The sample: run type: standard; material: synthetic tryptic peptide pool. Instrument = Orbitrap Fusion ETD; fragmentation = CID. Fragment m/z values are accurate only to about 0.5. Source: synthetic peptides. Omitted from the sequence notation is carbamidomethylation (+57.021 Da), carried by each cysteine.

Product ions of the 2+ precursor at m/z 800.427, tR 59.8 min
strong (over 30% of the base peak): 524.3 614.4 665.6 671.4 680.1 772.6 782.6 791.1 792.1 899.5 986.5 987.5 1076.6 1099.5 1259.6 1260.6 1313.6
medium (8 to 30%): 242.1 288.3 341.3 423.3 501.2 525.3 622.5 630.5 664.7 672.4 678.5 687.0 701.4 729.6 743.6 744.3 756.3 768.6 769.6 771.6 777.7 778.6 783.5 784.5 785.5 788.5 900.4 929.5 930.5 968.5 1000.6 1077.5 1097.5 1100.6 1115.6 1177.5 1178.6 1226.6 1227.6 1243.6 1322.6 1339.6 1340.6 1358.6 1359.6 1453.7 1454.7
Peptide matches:
1. AAVVCLSDLFTYLK, 0.99
Chemical formula: C74H118N16O21S; Calculated mass: 1598.8378 Da; Bond coverage: 11 of 13; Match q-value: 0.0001; Residues the ladder does not order: Y12-L13
Explained peaks: 423.3 -> y3; 524.3 -> y4; 671.4 -> y5; 784.5 -> y6; 899.5 -> y7; 986.5 -> y8; 1099.5 -> y9; 1259.6 -> y10; 630.5 -> y10^2+; 1358.6 -> y11; 680.1 -> y11^2+; 729.6 -> y12^2+; 242.1 -> b3; 341.3 -> b4; 501.2 -> b5; 614.4 -> b6; 701.4 -> b7; 929.5 -> b9; 1076.6 -> b10; 1177.5 -> b11; 1453.7 -> b13; 968.5 -> y8-H2O; 1322.6 -> b12-H2O; 791.1 -> p-H2O^2+; 525.3 -> y4 isotope; 672.4 -> y5 isotope; 785.5 -> y6 isotope; 900.4 -> y7 isotope; 930.5 -> b9 isotope; 987.5 -> y8 isotope; 1077.5 -> b10 isotope; 1100.6 -> y9 isotope; 1178.6 -> b11 isotope; 1260.6 -> y10 isotope; 1359.6 -> y11 isotope; 1454.7 -> b13 isotope